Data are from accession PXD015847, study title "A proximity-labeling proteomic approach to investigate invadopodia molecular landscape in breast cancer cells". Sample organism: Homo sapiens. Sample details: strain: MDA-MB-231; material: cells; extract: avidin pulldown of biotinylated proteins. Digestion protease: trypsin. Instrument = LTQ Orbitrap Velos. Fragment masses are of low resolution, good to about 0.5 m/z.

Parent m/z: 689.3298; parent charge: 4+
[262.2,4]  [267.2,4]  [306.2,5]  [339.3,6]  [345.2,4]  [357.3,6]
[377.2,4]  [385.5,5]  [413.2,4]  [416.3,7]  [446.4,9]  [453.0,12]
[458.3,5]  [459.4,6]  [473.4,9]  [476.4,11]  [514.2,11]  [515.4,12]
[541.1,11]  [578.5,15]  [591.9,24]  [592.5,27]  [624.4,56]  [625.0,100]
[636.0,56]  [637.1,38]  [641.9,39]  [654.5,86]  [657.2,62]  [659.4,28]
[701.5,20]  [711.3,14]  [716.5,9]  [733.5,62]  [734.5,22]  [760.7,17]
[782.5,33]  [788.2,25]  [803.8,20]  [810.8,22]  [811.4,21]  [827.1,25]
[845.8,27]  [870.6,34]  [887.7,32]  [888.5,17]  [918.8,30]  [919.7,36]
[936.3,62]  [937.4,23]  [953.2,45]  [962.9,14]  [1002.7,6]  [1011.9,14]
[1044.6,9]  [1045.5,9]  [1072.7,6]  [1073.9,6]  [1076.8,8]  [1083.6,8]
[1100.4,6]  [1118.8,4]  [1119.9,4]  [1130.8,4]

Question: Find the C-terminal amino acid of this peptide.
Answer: K, lysine.

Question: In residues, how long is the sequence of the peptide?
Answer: Residue count: 25.

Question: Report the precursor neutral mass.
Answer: 2753.290 Da, calculated as (m/z − 1.00728) × 4.

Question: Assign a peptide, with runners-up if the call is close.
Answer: {"DKLPSTEVKEDSAYGSQSVEQEAEK": 0.99}

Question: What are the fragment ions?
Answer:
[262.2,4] [?]  [267.2,4] [?]  [306.2,5] [?]  [339.3,6] [b3-H2O]  [345.2,4] [?]  [357.3,6] [b3]
[377.2,4] [?]  [385.5,5] [?]  [413.2,4] [?]  [416.3,7] [?]  [446.4,9] [?]  [453.0,12] [?]
[458.3,5] [y4-H2O]  [459.4,6] [y4-NH3]  [473.4,9] [?]  [476.4,11] [y4]  [514.2,11] [?]  [515.4,12] [?]
[541.1,11] [?]  [578.5,15] [?]  [591.9,24] [?]  [592.5,27] [?]  [624.4,56] [b6-H2O]  [625.0,100] [?]
[636.0,56] [?]  [637.1,38] [?]  [641.9,39] [b18^3]  [654.5,86] [?]  [657.2,62] [?]  [659.4,28] [?]
[701.5,20] [?]  [711.3,14] [?]  [716.5,9] [?]  [733.5,62] [y6]  [734.5,22] [y6+i]  [760.7,17] [b21^3]
[782.5,33] [b14^2]  [788.2,25] [?]  [803.8,20] [b22^3]  [810.8,22] [?]  [811.4,21] [?]  [827.1,25] [?]
[845.8,27] [b16-H2O^2]  [870.6,34] [b8]  [887.7,32] [?]  [888.5,17] [?]  [918.8,30] [b17^2]  [919.7,36] [y8]
[936.3,62] [?]  [937.4,23] [?]  [953.2,45] [b18-H2O^2]  [962.9,14] [?]  [1002.7,6] [b19-H2O^2]  [1011.9,14] [b19^2]
[1044.6,9] [?]  [1045.5,9] [?]  [1072.7,6] [?]  [1073.9,6] [?]  [1076.8,8] [?]  [1083.6,8] [?]
[1100.4,6] [?]  [1118.8,4] [?]  [1119.9,4] [?]  [1130.8,4] [?]

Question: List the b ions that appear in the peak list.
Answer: b3, b8, b14, b17, b18, b19, b21 and b22.

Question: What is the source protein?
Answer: Isoform 4 of Nuclear factor NF-kappa-B p100 subunit (NFKB2, Q00653-4), residues 854 to 878.